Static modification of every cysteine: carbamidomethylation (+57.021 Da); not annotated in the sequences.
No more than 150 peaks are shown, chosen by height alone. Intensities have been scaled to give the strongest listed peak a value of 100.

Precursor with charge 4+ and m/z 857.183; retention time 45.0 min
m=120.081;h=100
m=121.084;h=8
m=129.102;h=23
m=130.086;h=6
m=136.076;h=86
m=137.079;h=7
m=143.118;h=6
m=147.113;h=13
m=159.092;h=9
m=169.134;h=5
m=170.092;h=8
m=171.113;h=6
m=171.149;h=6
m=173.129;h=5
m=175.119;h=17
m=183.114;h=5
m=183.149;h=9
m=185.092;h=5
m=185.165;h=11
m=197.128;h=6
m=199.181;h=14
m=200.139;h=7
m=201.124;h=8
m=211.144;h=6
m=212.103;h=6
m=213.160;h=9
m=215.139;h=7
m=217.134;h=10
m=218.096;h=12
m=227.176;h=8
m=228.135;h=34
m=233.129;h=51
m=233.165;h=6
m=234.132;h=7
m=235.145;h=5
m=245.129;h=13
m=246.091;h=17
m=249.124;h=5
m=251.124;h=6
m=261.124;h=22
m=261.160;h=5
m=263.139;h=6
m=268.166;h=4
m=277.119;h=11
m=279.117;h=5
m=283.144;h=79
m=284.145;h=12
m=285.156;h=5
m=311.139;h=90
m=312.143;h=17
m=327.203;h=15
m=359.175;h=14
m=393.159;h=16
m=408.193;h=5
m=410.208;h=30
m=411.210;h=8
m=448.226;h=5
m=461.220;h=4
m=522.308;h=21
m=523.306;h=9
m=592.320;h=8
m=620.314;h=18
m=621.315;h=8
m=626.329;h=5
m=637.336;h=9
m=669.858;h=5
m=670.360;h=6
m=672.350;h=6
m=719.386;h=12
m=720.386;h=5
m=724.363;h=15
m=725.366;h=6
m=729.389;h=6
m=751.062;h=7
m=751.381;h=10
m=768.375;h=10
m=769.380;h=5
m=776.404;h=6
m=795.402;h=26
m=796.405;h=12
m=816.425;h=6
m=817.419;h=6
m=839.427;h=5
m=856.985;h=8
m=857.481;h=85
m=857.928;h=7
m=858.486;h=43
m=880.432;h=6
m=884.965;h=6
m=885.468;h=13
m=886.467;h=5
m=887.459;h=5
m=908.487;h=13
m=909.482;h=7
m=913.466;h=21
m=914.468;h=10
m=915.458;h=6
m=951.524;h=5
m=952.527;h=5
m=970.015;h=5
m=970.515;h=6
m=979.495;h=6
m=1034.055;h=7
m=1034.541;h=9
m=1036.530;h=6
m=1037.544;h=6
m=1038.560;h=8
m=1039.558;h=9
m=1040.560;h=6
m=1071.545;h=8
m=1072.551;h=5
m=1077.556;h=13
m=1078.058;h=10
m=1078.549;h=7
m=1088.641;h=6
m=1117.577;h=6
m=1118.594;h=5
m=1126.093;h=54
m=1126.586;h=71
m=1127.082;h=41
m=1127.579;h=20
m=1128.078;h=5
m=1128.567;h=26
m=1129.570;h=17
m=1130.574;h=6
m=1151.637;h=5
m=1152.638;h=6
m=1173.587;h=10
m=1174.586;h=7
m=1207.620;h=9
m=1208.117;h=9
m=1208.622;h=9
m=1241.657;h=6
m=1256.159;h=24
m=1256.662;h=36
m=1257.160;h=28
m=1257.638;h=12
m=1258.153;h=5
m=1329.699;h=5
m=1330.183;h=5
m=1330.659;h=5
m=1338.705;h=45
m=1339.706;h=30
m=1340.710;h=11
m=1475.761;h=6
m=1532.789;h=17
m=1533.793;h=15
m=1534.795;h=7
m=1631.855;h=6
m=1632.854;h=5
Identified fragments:
ion	m/z
y1+	175.119
y4+	522.308
y6+	724.363
y7+	795.402
y8+	908.487
y9+	1071.545
y10+	1128.567
y11+	1241.657
y12+	1338.705
y12++	669.858
y13+	1475.761
y14+	1532.789
y15+	1631.855
y15++	816.425
y16++	884.965
y18++	970.015
y20++	1034.055
y21++	1077.556
y22++	1126.093
y22+++	751.062
y23++	1207.620
y24++	1256.159
y25++	1329.699
b2+	311.139
b3+	410.208
b5+	637.336
b6+	768.375
b7+	915.458
y13-H2O++	729.389
y22-NH3++	1117.577
b5-NH3+	620.314
a2+	283.144
int. GL-CO	143.118
int. GL	171.113
int. PL-CO	183.149
int. PS	185.092
int. VL-CO	185.165
int. LN-CO	200.139
int. PL	211.144
int. VL	213.160
int. FP-CO	217.134
int. NM-CO	218.096
int. LN	228.135
int. PY-CO	233.129
int. YV-CO	235.145
int. FP	245.129
int. NM	246.091
int. MF-CO	251.124
int. PY	261.124
int. YV	263.139
int. PLG	268.166
int. MF	279.117
int. VLN	327.203
int. LNM	359.175
int. NMF	393.159
int. FPY	408.193
imm F	120.081
imm Y	136.076
imm F isotope	121.084
imm Y isotope	137.079
int. PY-CO isotope	234.132
a2+ isotope	284.145
b2+ isotope	312.143
b3+ isotope	411.210
b5-NH3+ isotope	621.315
y12++ isotope	670.360
y6+ isotope	725.366
b6+ isotope	769.380
y7+ isotope	796.405
y8+ isotope	909.482
y18++ isotope	970.515
y9+ isotope	1072.551
y21++ isotope	1078.058
y22++ isotope	1126.586
y22++ 2nd isotope	1127.082
y22++ 3rd isotope	1127.579
y10+ isotope	1129.570
y10+ 2nd isotope	1130.574
y23++ isotope	1208.117
y23++ 2nd isotope	1208.622
y24++ isotope	1256.662
y24++ 2nd isotope	1257.160
y12+ isotope	1339.706
y12+ 2nd isotope	1340.710
y14+ isotope	1533.793
y14+ 2nd isotope	1534.795
y15+ isotope	1632.854
Rank 1: FYVLNMFPYPSGAGLHVGHPLGYIASDIYAR, probability 99%
PTMs: none; Calculated mass: 3424.7067 Da; Matched intensity: 72%; Backbone bonds with an ion: 23 of 30; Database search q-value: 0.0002; Neutral mass: 3424.703 Da; Order not shown by the fragments: F1-Y2, L4-N5, G12-A13, G14-L15, S26-D27, I28-A30

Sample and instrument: Proteins were digested with trypsin. Fragment spectra were generated by HCD and measured on Q Exactive HF.